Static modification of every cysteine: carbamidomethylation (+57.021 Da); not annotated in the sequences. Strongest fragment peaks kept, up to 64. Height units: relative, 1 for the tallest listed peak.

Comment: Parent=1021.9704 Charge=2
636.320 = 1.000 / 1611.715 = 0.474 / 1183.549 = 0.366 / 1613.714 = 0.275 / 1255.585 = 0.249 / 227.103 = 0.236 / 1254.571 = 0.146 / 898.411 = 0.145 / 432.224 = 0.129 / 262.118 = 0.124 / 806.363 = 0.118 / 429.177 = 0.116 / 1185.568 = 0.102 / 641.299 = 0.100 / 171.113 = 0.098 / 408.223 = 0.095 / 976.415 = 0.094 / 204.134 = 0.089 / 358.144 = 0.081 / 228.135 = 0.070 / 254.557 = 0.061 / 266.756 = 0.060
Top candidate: VAFNPEMAGEVFDPMGFGK - good, 90%
Molecular formula: C93H135N21O27S2 | Backbone bonds with an ion: 8 of 18 | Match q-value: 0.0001 | From protein: Fucoxanthin chlorophyll a/c light-harvesting protein (Lhcr10, B8C2Y4) | Residues: 44-62
Fragment ions: 171.113 = b(2), 204.134 = y(2), 227.103 = internal-PE, 262.118 = internal-FN, 358.144 = internal-PEM, 408.223 = y(4), 429.177 = internal-PEMA, 432.224 = b(4), 636.320 = y(6), 641.299 = b(6)-NH3, 806.363 = y(15)++, 898.411 = y(8), 1183.549 = y(11), 1254.571 = y(12), 1611.715 = y(15)

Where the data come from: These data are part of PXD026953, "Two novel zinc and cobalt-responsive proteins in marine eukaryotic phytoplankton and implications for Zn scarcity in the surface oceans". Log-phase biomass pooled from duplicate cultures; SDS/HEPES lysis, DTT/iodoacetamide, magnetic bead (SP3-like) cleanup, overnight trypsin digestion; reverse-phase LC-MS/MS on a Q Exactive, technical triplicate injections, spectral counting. Conditions of this sample: organism: Thalassiosira pseudonana; strain: CCMP1335; material: whole cells; treatment: zinc added (no cobalt); time: log phase; medium: EDTA-buffered trace metal seawater medium. The proteins were cleaved with trypsin. The spectra were recorded on Q Exactive.